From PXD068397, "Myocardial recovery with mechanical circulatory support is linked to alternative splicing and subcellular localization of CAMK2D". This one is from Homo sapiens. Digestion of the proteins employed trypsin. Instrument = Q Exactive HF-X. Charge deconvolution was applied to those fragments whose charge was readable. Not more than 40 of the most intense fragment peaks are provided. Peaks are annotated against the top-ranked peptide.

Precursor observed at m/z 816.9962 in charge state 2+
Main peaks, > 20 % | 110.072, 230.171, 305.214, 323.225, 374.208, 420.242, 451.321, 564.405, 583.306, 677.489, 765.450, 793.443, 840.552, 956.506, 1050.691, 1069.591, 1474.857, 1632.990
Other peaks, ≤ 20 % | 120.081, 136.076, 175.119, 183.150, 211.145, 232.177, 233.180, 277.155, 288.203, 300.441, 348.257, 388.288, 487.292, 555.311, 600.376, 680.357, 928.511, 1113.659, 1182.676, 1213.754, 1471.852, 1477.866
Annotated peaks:
| m/z | ion |
|---|---|
| 136.076 | Imm-Y |
| 183.150 | int(PI-CO) |
| 211.145 | int(PI) |
| 277.155 | int(IY) |
| 305.214 | intact tag |
| 374.208 | int(YPI) |
| 420.242 | b(1) |
| 451.321 | y(1) |
| 487.292 | int(PIYL) |
| 555.311 | a(2) |
| 564.405 | y(2) |
| 583.306 | b(2) |
| 600.376 | int(PIYLL) |
| 677.489 | y(3) |
| 680.357 | b(3) |
| 765.450 | a(4) |
| 793.443 | b(4) |
| 840.552 | y(4) |
| 928.511 | a(5) |
| 956.506 | b(5) |
| 1050.691 | y(6) |
| 1069.591 | b(6) |
| 1182.676 | b(7) |
| 1213.754 | y(7) |
| 1632.990 | p |
Rank 1: [+304.2071]-DYPIYLLK[+304.2071] - 99%
Theoretical neutral mass: 1631.9784 Da; Error: -0.3 ppm; Share of listed intensity explained: 77%; Bonds covered: 7 of 7; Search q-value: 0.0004; Source protein: Conserved oligomeric Golgi complex subunit 3 (COG3, Q96JB2); Protein positions: 244-251; Neutral mass: 1631.978 Da